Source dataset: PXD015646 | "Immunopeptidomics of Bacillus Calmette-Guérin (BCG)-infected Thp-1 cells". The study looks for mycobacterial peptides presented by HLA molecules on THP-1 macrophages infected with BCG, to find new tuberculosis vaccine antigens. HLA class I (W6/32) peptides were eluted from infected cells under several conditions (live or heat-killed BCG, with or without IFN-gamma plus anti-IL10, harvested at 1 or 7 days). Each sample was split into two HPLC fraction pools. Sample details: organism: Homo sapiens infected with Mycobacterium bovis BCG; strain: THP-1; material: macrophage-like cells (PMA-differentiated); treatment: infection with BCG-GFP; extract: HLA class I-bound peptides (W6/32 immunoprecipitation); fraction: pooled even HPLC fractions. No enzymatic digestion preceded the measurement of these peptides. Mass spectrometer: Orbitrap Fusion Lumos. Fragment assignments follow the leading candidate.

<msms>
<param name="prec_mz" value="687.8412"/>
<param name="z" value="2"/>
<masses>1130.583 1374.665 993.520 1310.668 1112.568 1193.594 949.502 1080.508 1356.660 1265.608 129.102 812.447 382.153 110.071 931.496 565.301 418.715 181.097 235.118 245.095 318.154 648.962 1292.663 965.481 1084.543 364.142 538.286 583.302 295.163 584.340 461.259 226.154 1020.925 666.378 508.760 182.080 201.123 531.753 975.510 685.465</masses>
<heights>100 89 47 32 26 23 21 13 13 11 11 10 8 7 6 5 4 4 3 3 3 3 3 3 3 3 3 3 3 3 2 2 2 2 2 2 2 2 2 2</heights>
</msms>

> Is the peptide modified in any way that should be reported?
Yes. The peptide carries the following: oxidation on M1.

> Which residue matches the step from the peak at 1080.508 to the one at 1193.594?
Observed difference: 113.086. Matching residue: leucine or isoleucine (L/I). Residue mass: 113.084.

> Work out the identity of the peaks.
Imm-H = 110.07; b2-CH4SO = 181.10; y1 = 182.08; int PH = 235.12; b2 = 245.10; y2 = 295.16; b3-CH4SO = 318.15; b3-H2O = 364.14; b3 = 382.15; b9-H2O²⁺ = 531.75; y4 = 538.29; int PETKK = 584.34; y5 = 666.38; b8 = 965.48; y8-H2O = 975.51; y8 = 993.52; b9 = 1080.51; y9-H2O = 1112.57; y9 = 1130.58; b10 = 1193.59; prec = 1374.67

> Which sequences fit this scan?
{"M(ox)PHPETKKDLY": "very strong"}